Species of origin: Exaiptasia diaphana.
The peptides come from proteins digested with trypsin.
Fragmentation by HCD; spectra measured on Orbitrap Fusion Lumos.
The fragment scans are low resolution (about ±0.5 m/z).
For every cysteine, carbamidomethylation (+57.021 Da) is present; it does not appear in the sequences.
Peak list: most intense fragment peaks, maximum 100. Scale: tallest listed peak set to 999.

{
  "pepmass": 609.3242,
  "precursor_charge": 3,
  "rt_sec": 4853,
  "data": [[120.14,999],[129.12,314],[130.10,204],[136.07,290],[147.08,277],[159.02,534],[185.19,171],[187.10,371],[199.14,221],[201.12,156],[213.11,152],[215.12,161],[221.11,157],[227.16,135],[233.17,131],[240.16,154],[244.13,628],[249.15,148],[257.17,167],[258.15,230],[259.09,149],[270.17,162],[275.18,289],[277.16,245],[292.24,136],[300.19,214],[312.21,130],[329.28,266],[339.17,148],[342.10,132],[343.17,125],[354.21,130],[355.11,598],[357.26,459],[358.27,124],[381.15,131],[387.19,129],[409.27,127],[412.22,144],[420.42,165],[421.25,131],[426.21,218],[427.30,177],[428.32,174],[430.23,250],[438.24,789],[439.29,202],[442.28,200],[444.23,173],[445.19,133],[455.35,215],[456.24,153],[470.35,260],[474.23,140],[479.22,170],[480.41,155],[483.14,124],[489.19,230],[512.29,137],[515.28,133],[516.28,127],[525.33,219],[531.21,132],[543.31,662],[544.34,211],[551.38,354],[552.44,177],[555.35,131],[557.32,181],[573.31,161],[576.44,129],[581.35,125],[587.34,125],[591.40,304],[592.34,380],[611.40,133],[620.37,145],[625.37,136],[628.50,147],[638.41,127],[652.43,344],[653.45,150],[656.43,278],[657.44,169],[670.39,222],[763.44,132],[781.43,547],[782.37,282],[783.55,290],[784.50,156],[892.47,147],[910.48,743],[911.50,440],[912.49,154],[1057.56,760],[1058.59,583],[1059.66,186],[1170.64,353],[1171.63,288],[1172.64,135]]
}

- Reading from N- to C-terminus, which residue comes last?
  The residue is lysine (K).

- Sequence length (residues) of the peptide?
  Residue count: 16.

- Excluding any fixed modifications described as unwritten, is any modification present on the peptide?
  No.

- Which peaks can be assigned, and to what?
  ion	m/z
y1 +K	147.08
y2 +Q	275.18
y3 +Y	438.24
y4 +L	551.38
y5 +T	652.43
y6 +E	781.43
y7 +E	910.48
y8 +F	1057.56
y9 +L	1170.64
b2 +DA	187.10
b3 +I	300.19
b4 +S	387.19
b5 +G	444.23
b6 +V	543.31
b7 +I	656.43
y1-H2O	129.12
y2-H2O	257.17
y2-NH3	258.15
y6-H2O	763.44
y7-H2O	892.47
b5-H2O	426.21
b6-H2O	525.33
a2	159.02
b7-H2O or b12²⁺	638.41
imm(F)	120.14
imm(Y)	136.07
y3+i	439.29
b6+i	544.34
y5+i	653.45
y6+i	782.37
y7+i	911.50
y8+i	1058.59
y9+i	1171.63

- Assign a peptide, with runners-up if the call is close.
  DAISGVILFEETLYQK (confident, 99%)

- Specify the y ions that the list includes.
  y1, y2, y3, y4, y5, y6, y7, y8 and y9.